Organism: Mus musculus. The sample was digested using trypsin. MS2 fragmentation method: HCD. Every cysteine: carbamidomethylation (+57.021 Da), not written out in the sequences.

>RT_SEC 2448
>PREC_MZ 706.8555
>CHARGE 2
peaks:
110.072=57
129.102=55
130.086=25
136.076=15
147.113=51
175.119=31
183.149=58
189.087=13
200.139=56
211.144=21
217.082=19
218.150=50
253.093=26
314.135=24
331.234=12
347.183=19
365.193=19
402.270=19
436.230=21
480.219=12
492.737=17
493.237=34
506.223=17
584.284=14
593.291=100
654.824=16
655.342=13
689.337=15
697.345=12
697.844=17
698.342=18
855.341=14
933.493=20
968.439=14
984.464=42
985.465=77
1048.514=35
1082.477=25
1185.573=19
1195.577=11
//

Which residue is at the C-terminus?
Lysine (K)

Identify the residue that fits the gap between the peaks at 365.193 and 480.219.
They sit 115.026 apart, and that matches aspartate (D) (residue mass 115.027).

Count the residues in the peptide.
The peptide is 13 residues long.

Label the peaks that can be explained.
147.113: y1 +K, 218.150: y2 +A, 331.234: y3 +I, 402.270: y4 +A, 933.493: y9, 1048.514: y10 +D, 1185.573: y11 +H, 593.291: y11²⁺, 365.193: b3 +NIH, 480.219: b4 +D, 506.223: b9²⁺, 1082.477: b10 +A, 129.102: y1-H2O, 130.086: y1-NH3, 584.284: y11-H2O²⁺, 347.183: b3-H2O, 200.139: a2, 697.844: precursor-H2O²⁺, 698.342: precursor-NH3²⁺, 189.087: internal TS, 217.082: internal DT, 253.093: internal HD, 110.072: Imm-H

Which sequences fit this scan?
NIHDTSDLDAIAK [0.99]

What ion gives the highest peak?
The ion at m/z 593.291 is y11²⁺, corresponding to the last 11 residues (HDTSDLDAIAK), charge 2+.

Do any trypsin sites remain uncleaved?
No.

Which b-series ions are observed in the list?
b3, b4, b9 and b10.